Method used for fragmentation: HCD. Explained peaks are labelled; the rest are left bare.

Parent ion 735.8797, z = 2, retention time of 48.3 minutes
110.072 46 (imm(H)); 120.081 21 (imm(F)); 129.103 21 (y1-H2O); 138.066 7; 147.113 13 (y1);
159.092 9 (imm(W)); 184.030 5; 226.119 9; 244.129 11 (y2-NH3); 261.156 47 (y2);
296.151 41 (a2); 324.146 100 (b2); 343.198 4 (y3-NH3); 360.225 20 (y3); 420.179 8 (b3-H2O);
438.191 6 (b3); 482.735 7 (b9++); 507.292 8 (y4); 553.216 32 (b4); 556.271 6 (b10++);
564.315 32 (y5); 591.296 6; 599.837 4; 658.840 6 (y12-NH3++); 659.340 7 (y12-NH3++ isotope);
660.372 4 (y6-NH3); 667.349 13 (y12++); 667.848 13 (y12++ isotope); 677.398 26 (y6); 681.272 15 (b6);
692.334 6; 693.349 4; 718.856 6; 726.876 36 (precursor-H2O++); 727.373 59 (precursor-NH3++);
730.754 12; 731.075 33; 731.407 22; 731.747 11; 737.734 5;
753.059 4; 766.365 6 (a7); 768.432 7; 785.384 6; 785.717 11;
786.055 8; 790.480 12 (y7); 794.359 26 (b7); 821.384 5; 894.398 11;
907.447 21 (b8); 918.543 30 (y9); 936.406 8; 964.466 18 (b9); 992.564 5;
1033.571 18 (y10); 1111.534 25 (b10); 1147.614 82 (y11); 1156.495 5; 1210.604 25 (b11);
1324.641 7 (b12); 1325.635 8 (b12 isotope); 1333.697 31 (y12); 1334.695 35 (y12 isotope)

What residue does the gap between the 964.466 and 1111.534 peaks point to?
The residue matching the gap of 147.068 is phenylalanine (F), residue mass 147.068.

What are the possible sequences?
#1 HWNDGAILGFVNK (prob. 99%)

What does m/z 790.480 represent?
Ion y7 is the peak at m/z 790.480: the last 7 residues (ILGFVNK), charge 1+.